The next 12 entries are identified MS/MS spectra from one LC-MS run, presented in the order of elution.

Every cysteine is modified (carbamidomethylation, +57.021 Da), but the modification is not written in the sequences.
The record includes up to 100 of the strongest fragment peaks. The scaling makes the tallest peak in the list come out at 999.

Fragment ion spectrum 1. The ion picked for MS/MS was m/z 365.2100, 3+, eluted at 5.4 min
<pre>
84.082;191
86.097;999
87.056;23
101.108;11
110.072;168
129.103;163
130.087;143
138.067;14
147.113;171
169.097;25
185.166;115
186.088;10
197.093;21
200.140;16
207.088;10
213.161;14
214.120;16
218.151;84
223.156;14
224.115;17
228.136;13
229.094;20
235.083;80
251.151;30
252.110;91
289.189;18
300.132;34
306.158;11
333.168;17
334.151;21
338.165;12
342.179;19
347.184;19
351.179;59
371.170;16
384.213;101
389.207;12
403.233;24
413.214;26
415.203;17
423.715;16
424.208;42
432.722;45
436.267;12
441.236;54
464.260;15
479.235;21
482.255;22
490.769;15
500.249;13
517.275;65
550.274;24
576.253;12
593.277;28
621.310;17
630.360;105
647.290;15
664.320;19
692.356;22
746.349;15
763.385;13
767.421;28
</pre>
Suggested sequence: IVNHLNNAAK (0.99)
Modified residues: none
Elemental formula: C47H80N16O14
Calculated monoisotopic mass: 1092.6040 Da
Matched intensity: 86%
Marked peaks: y1 147.11 | y2 218.15 | y3 289.19 | y4 403.23 | y5 517.28 | y6 630.36 | y7 767.42 | y7^2 384.21 | y8^2 441.24 | y9^2 490.77 | b2 213.16 | b4 464.26 | y1-18 129.10 | y1-17 130.09 | y2-18 200.14 | y5-17 500.25 | y8-17^2 432.72 | y9-17^2 482.26 | a2 185.17 | a4 436.27 | internal NA 186.09 | internal VN 214.12 | internal HL-28 223.16 | internal NH-28 224.12 | internal LN 228.14 | internal NN 229.09 | internal HL 251.15 | internal NH 252.11 | internal NNA 300.13 | internal LNN 342.18 | internal VNH 351.18 | internal NNAA 371.17 | internal LNNA 413.21 | internal NHLN 479.24 | K-17 immonium 84.08 | L/I immonium 86.10 | N immonium 87.06 | K immonium 101.11 | H immonium 110.07

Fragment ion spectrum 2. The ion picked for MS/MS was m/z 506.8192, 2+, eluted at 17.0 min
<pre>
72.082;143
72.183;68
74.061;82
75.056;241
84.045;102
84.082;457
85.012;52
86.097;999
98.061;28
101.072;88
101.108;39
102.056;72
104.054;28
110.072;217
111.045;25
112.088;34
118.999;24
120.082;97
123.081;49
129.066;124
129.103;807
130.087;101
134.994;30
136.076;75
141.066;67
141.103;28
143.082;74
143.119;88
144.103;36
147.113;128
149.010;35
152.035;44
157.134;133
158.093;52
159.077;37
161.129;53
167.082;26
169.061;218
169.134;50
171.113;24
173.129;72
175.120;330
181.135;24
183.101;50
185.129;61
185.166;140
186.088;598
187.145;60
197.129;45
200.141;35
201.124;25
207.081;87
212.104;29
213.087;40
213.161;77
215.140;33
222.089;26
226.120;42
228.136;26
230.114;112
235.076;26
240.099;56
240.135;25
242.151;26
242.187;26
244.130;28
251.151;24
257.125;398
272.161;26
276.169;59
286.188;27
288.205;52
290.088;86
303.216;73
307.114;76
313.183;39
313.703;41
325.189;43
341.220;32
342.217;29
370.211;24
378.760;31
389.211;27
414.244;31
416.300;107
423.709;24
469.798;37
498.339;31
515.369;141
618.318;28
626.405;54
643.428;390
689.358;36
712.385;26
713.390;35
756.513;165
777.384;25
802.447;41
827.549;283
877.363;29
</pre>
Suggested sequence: GQAIQVIKR (0.99)
Modified residues: none
Elemental formula: C44H81N15O12
Calculated monoisotopic mass: 1011.6189 Da
Matched intensity: 56%
Marked peaks: y1 175.12 | y2 303.22 | y3 416.30 | y4 515.37 | y5 643.43 | y6 756.51 | y6^2 378.76 | y7 827.55 | b2 186.09 | b3 257.13 | b4 370.21 | y2-17 286.19 | y4-17 498.34 | y5-17 626.41 | y5-17^2 313.70 | y8-17^2 469.80 | b2-17 169.06 | b3-17 240.10 | a2 158.09 | a4 342.22 | internal AI-28 157.13 | internal AI 185.13 | internal VI-28 185.17 | internal QV-28 200.14 | internal VI 213.16 | internal QV 228.14 | internal IQ 242.15 | internal IK 242.19 | internal IQV 341.22 | V immonium 72.08 | Q-17 immonium 84.05 | K-17 immonium 84.08 | L/I immonium 86.10 | Q immonium 101.07 | K immonium 101.11 | R-17 immonium 112.09

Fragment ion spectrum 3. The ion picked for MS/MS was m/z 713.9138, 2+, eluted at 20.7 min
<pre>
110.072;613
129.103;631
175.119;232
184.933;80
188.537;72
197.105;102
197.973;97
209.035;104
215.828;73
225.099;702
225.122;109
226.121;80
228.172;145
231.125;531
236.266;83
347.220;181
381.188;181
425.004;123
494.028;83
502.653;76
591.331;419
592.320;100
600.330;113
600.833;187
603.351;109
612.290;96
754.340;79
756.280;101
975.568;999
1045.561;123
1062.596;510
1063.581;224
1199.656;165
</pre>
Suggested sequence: VKHSPFKSELVR (0.90)
Modified residues: none
Elemental formula: C65H107N19O17
Calculated monoisotopic mass: 1425.8092 Da
Matched intensity: 59%
Marked peaks: y1 175.12 | y5 603.35 | y8 975.57 | y9 1062.60 | y10 1199.66 | y10^2 600.33 | b2 228.17 | y9-17 1045.56 | y10-18^2 591.33 | b3-18 347.22 | internal HS-28 197.11 | internal HS 225.10 | H immonium 110.07

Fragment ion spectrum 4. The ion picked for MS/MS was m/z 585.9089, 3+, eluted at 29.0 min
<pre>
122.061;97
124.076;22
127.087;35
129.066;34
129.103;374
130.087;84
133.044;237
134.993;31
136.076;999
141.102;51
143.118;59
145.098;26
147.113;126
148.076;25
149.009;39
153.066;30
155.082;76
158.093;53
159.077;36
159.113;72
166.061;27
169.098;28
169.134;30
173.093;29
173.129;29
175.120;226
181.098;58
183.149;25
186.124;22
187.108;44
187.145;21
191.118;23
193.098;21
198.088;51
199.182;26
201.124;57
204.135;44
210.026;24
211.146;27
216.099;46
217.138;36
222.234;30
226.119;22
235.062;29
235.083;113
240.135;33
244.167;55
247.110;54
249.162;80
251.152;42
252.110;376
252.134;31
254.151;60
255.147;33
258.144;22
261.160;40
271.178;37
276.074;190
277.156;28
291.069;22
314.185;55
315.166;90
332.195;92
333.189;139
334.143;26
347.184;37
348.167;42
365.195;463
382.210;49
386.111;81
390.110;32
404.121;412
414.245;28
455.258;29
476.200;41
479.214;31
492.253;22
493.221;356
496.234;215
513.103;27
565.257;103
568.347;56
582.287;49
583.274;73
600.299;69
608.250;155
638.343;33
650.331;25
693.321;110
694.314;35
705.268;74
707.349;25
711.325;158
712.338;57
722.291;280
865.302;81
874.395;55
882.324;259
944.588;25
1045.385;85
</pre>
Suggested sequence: NHLMSQYCNDCGTR (0.99)
Modified residues: only the fixed ones
Elemental formula: C68H106N24O25S3
Calculated monoisotopic mass: 1754.6923 Da
Matched intensity: 57%
Marked peaks: y1 175.12 | y3 333.19 | y4 493.22 | y5 608.25 | y6 722.29 | y7 882.32 | y8 1045.39 | b2 252.11 | b3 365.20 | b4 496.23 | b5 583.27 | b6 711.33 | b7 874.40 | y1-17 158.09 | y4-17 476.20 | y6-17 705.27 | y7-17 865.30 | b2-17 235.08 | b3-18 347.18 | b3-17 348.17 | b4-17 479.21 | b5-18 565.26 | b6-18 693.32 | internal GT 159.08 | internal SQ-18 198.09 | internal SQ 216.10 | internal HL 251.15 | internal CND 390.11 | C(cam) immonium 133.04 | Y immonium 136.08

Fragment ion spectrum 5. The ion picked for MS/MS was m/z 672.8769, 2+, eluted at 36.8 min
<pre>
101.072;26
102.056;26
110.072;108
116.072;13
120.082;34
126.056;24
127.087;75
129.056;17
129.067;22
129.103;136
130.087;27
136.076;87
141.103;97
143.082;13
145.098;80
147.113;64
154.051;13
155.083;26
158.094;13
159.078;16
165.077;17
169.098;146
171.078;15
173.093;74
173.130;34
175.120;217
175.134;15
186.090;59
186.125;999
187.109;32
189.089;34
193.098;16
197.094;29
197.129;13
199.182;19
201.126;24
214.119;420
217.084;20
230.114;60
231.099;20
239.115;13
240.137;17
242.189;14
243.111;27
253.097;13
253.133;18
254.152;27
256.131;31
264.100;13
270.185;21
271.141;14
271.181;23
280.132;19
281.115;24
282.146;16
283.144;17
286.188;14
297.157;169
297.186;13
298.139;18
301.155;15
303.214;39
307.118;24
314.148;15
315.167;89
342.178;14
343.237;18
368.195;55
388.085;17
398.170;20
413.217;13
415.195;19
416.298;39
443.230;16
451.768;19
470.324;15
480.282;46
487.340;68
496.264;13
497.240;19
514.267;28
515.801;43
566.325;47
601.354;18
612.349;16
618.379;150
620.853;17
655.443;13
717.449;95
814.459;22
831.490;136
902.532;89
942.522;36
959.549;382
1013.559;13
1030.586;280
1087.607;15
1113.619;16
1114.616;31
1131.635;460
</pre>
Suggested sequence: NVTAGANVMALKR (0.99)
Modified residues: none
Elemental formula: C56H101N19O17S
Calculated monoisotopic mass: 1343.7344 Da
Matched intensity: 75%
Marked peaks: y1 175.12 | y2 303.21 | y3 416.30 | y4 487.34 | y5 618.38 | y6 717.45 | y7 831.49 | y8 902.53 | y8^2 451.77 | y9 959.55 | y9^2 480.28 | y10 1030.59 | y10^2 515.80 | y11 1131.64 | y11^2 566.33 | b2 214.12 | b3 315.17 | b5 443.23 | b6 514.27 | y1-17 158.09 | y2-17 286.19 | y5-17 601.35 | y7-17 814.46 | y9-17 942.52 | y10-17 1013.56 | y11-18 1113.62 | y11-17 1114.62 | b2-17 197.09 | b3-18 297.16 | b3-17 298.14 | b4-18 368.20 | b6-17 497.24 | a2 186.13 | internal AG-28 101.07 | internal AG 129.07 | internal TA-28 145.10 | internal TA-18 155.08 | internal TA 173.09 | internal VT-28 173.13 | internal AN 186.09 | internal VT 201.13 | internal TAG 230.11 | internal LK 242.19 | internal GAN 243.11 | internal TAGA 301.16 | internal AGAN 314.15 | internal GANV 342.18

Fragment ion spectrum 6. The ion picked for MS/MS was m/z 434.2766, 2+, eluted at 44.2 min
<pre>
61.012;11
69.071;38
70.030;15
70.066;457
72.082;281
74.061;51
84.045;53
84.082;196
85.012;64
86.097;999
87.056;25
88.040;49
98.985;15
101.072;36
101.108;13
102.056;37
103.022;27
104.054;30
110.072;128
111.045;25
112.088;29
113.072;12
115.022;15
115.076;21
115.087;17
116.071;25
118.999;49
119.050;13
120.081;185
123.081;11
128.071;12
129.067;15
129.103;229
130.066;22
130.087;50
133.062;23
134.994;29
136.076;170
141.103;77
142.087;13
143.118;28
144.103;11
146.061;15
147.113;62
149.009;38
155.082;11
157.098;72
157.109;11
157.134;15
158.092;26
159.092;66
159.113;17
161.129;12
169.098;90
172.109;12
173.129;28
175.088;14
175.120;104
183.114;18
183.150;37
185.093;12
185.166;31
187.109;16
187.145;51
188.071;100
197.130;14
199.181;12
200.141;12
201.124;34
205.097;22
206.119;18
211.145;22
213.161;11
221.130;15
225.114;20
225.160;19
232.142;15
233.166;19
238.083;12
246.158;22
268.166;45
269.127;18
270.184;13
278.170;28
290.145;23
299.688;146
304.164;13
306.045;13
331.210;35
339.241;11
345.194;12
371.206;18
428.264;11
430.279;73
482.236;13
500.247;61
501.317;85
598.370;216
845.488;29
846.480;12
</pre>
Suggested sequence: GVIPAVVGR (0.99)
Modified residues: none
Elemental formula: C39H70N12O10
Calculated monoisotopic mass: 866.5338 Da
Matched intensity: 55%
Marked peaks: y1 175.12 | y2 232.14 | y3 331.21 | y4 430.28 | y5 501.32 | y6 598.37 | y6^2 299.69 | b2 157.10 | b3 270.18 | y1-18 157.11 | y1-17 158.09 | a2 129.10 | internal PA-28 141.10 | internal PA 169.10 | internal IP-28 183.15 | internal VI-28 185.17 | internal IP 211.15 | internal VI 213.16 | internal PAV 268.17 | P immonium 70.07 | V immonium 72.08 | L/I immonium 86.10 | R-17 immonium 112.09

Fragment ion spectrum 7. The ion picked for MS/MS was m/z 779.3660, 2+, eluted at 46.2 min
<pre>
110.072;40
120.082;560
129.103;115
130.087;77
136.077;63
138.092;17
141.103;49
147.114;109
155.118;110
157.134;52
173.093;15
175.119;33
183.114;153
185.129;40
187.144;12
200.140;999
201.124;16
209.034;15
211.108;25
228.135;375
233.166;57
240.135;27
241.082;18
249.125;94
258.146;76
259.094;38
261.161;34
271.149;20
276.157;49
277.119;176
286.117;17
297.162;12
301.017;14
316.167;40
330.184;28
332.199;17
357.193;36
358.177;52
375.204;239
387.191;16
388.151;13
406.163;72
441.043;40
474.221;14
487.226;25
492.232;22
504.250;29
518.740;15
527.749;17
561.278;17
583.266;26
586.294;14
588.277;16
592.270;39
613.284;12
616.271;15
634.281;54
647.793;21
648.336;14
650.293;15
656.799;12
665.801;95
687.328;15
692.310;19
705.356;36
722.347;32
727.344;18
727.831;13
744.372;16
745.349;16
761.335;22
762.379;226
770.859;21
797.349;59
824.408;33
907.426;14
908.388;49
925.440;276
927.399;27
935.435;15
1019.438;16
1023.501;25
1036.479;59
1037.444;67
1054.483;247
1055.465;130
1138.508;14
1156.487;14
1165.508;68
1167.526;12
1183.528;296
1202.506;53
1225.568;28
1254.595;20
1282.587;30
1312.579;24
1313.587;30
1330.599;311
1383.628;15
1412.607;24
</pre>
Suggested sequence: NLFEEYGGRSEEK (0.99)
Modified residues: none
Elemental formula: C67H100N18O25
Calculated monoisotopic mass: 1556.7107 Da
Matched intensity: 77%
Marked peaks: y1 147.11 | y2 276.16 | y4 492.23 | y5 648.34 | y6 705.36 | y7 762.38 | y8 925.44 | y9 1054.48 | y9^2 527.75 | y10 1183.53 | y10^2 592.27 | y11 1330.60 | y11^2 665.80 | y12^2 722.35 | b2 228.14 | b3 375.20 | b4 504.25 | b11 1282.59 | y1-18 129.10 | y1-17 130.09 | y2-18 258.15 | y3-18 387.19 | y4-18 474.22 | y7-18 744.37 | y7-17 745.35 | y8-18 907.43 | y9-18 1036.48 | y9-18^2 518.74 | y10-18 1165.51 | y10-18^2 583.27 | y11-18 1312.58 | y11-18^2 656.80 | b2-17 211.11 | b3-18 357.19 | b3-17 358.18 | b4-17 487.23 | b5-17 616.27 | a2 200.14 | parent-17^2 770.86 | internal LF-28 233.17 | internal EE-18 241.08 | internal FE-28 249.13 | internal EE 259.09 | internal LF 261.16 | internal FE 277.12 | internal FEE-18 388.15 | internal FEE 406.16 | F immonium 120.08 | Y immonium 136.08 | y11-18 isotope 1313.59

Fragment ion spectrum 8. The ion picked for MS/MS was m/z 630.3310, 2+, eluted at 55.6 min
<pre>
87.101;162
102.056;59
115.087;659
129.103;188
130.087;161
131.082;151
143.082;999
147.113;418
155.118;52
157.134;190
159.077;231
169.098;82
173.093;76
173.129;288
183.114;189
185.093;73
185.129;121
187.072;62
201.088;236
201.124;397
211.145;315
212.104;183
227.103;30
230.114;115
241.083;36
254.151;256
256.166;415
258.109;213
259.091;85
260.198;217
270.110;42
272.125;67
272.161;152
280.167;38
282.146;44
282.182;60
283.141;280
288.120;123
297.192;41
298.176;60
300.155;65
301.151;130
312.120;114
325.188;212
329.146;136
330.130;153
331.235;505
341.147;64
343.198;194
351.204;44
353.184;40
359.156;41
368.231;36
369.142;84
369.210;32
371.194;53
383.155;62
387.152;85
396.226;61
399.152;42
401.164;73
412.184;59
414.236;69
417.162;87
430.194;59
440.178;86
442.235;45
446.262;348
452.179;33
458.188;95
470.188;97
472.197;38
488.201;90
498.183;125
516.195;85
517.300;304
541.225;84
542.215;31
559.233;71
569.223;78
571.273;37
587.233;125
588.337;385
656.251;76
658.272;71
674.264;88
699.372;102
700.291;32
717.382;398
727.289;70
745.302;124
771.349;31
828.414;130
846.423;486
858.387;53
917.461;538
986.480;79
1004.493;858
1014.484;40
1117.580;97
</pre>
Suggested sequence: AALSAEEAADALK (0.99)
Modified residues: none
Elemental formula: C53H90N14O21
Calculated monoisotopic mass: 1258.6405 Da
Matched intensity: 74%
Marked peaks: y1 147.11 | y2 260.20 | y3 331.24 | y4 446.26 | y5 517.30 | y6 588.34 | y7 717.38 | y8 846.42 | y9 917.46 | y10 1004.49 | y11 1117.58 | b2 143.08 | b3 256.17 | b4 343.20 | b5 414.24 | y1-18 129.10 | y1-17 130.09 | y7-18 699.37 | y8-18 828.41 | y10-18 986.48 | b4-18 325.19 | b5-18 396.23 | a2 115.09 | internal SA-28 131.08 | internal AL-28 157.13 | internal SA 159.08 | internal AE-28 173.09 | internal LS-28 173.13 | internal LS-18 183.11 | internal AL 185.13 | internal AD 187.07 | internal AE 201.09 | internal LS 201.12 | internal EE-18 241.08 | internal ALS-18 254.15 | internal AAD 258.11 | internal EE 259.09 | internal SAE-18 270.11 | internal EAA 272.13 | internal ALS 272.16 | internal SAE 288.12 | internal DAL 300.16 | internal AEE-18 312.12 | internal AADA 329.15 | internal AEE 330.13 | internal ADAL 371.19 | internal EAAD 387.15 | internal SAEE 417.16 | E immonium 102.06

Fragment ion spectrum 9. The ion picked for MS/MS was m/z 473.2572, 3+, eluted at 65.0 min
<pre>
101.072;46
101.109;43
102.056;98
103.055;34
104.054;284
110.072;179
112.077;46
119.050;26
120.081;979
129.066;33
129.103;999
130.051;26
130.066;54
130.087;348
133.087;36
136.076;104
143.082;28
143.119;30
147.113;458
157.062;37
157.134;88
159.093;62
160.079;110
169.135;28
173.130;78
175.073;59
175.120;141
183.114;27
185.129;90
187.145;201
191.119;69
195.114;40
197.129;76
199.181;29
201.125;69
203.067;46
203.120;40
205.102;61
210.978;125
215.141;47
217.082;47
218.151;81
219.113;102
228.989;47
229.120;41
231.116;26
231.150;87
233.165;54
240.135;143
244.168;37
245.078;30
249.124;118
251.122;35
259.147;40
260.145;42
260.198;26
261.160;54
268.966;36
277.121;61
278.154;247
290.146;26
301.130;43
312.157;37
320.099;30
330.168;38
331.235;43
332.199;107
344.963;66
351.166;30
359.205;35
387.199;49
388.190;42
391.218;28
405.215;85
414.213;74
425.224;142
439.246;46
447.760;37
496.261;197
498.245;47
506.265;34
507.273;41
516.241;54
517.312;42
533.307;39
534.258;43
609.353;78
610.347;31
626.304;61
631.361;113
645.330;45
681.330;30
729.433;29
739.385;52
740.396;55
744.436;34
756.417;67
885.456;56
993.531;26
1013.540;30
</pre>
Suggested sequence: KFEKEFLAFMK (0.99)
Modified residues: none
Elemental formula: C69H104N14O16S
Calculated monoisotopic mass: 1416.7475 Da
Matched intensity: 52%
Marked peaks: y1 147.11 | y2 278.15 | y3 425.22 | y4 496.26 | y5 609.35 | y6 756.42 | y7 885.46 | y8 1013.54 | y8^2 507.27 | y10^2 645.33 | b3 405.22 | b4 533.31 | b8 993.53 | y1-18 129.10 | y1-17 130.09 | y2-18 260.15 | y6-17 739.39 | b2-17 259.15 | b3-18 387.20 | b3-17 388.19 | a1 101.11 | internal FLA 332.20 | internal FEKE 534.26 | E immonium 102.06 | M immonium 104.05 | F immonium 120.08

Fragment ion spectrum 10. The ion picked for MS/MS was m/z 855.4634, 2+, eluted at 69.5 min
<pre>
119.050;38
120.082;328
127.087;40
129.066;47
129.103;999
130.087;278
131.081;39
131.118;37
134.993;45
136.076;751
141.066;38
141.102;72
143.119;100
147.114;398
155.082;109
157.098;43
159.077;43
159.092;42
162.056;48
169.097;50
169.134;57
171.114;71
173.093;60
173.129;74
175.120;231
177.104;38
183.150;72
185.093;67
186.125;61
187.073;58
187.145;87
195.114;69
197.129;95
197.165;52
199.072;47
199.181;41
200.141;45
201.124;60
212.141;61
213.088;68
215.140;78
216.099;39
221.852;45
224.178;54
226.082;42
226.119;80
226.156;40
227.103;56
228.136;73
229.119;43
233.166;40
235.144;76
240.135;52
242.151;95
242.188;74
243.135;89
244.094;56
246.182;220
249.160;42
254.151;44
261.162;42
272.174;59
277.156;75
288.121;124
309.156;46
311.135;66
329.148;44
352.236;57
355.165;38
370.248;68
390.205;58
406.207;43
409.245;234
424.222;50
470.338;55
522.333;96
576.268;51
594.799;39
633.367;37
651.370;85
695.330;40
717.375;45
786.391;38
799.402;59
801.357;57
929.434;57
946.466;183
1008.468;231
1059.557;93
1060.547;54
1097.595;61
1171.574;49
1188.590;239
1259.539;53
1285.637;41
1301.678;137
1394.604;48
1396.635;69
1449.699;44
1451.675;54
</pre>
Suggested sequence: KLQNEGEFIEIYVK (0.99)
Modified residues: none
Elemental formula: C79H124N18O24
Calculated monoisotopic mass: 1708.9036 Da
Matched intensity: 50%
Marked peaks: y1 147.11 | y2 246.18 | y3 409.25 | y4 522.33 | y5 651.37 | y9 1097.60 | b2 242.19 | b3 370.25 | b7 799.40 | b8 946.47 | b9 1059.56 | b10 1188.59 | b10^2 594.80 | b11 1301.68 | y1-18 129.10 | y1-17 130.09 | y5-18 633.37 | b2-18 224.18 | b3-18 352.24 | b8-17 929.43 | b10-17 1171.57 | internal EFI 390.21 | F immonium 120.08 | Y immonium 136.08

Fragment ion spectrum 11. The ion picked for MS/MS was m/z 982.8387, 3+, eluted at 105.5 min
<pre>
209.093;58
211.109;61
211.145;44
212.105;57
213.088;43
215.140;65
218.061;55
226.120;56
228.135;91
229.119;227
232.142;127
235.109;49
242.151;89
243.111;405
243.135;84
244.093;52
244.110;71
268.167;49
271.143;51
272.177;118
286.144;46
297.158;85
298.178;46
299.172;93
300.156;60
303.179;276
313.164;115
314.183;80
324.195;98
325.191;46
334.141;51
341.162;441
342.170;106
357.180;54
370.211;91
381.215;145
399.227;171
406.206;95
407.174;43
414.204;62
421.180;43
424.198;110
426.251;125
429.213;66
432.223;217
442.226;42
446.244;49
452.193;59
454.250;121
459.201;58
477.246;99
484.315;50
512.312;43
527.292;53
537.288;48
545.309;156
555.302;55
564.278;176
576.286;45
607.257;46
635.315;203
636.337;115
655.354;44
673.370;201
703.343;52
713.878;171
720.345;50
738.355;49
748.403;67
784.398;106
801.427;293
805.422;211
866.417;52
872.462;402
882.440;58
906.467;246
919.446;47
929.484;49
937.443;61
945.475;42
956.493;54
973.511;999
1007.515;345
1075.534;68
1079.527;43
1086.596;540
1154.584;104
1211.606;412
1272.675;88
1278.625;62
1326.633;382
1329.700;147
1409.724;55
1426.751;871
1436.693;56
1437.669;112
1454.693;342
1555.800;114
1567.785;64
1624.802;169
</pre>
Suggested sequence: GNAVSFGEFGLQALEPGWITAQQIEAGR (0.99)
Modified residues: none
Elemental formula: C132H200N36O41
Calculated monoisotopic mass: 2945.4672 Da
Matched intensity: 51%
Marked peaks: y2 232.14 | y3 303.18 | y4 432.22 | y5 545.31 | y6 673.37 | y7 801.43 | y8 872.46 | y9 973.51 | y10 1086.60 | y11 1272.68 | y12 1329.70 | y13 1426.75 | y13^2 713.88 | y14 1555.80 | b3 243.11 | b5 429.21 | b6 576.29 | b11 1079.53 | b13 1278.63 | y5-18 527.29 | y6-18 655.35 | y7-17 784.40 | y9-17 956.49 | y13-17 1409.72 | internal IT 215.14 | internal SF 235.11 | internal LQ 242.15 | internal LE 243.14 | internal GW 244.11 | internal GLQ 299.17 | internal FGE 334.14 | internal PGW 341.16 | internal QQI 370.21 | internal FGLQ 446.24 | internal PGWI 454.25
Another precursor seems to contribute: EVIGLQDGFTTGLASAGSSR (2+), giving b2 229.12 | b4 399.23 | y4 406.21 | y5 477.25 | b5 512.31 | y6 564.28 | y7 635.32 | y8 748.40 | y9 805.42 | y10 906.47 | y11 1007.52 | y12 1154.58 | y13 1211.61 | y14 1326.63 | y15 1454.69 | y16 1567.79 | y17 1624.80

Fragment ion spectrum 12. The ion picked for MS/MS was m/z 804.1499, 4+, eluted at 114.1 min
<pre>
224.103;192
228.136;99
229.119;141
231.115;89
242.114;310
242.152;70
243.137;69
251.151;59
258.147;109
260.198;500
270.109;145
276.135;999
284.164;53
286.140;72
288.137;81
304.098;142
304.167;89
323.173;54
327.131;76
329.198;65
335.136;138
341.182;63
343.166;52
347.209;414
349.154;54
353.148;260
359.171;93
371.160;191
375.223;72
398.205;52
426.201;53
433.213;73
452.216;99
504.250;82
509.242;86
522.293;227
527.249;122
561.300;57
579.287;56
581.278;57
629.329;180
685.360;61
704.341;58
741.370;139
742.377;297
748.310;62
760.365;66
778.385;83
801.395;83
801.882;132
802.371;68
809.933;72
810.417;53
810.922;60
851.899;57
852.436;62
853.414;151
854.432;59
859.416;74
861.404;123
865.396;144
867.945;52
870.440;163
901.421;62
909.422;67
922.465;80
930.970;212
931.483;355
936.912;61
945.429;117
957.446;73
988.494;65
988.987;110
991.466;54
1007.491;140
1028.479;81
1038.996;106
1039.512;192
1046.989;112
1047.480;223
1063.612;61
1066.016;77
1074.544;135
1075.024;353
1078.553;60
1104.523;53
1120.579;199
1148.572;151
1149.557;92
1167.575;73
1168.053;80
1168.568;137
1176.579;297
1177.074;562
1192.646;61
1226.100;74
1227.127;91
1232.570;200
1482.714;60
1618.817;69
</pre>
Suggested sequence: AFGVEGTTVGFATDGANNRIDIHQGYFDLK (0.99)
Modified residues: none
Elemental formula: C143H213N39O46
Calculated monoisotopic mass: 3212.5527 Da
Matched intensity: 43%
Marked peaks: y2 260.20 | y3 375.22 | y4 522.29 | y5 685.36 | y6 742.38 | y7 870.44 | y8 1007.49 | y9 1120.58 | y13 1618.82 | y13^2 809.93 | y16^2 930.97 | y17^2 988.49 | y18^2 1039.00 | y19^2 1074.54 | y21^2 1176.58 | y22^2 1226.10 | b3 276.14 | b5 504.25 | b21^2 1047.48 | y7-18 852.44 | y7-17 853.41 | y13-17^2 801.40 | y16-17^2 922.47 | y19-17^2 1066.02 | y21-18^2 1167.58 | y21-17^2 1168.05 | internal TVG 258.15 | internal GVE 286.14 | internal FGV 304.17 | internal QGY 349.15 | y17^2 isotope 988.99 | y21^2 isotope 1177.07

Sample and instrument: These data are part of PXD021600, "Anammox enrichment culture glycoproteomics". The study's record names Candidatus Kuenenia stuttgartensis and Candidatus Brocadia sapporoensis. The sample: material: enrichment culture biomass. The peptides come from proteins digested with trypsin. Measured on Q Exactive (HCD).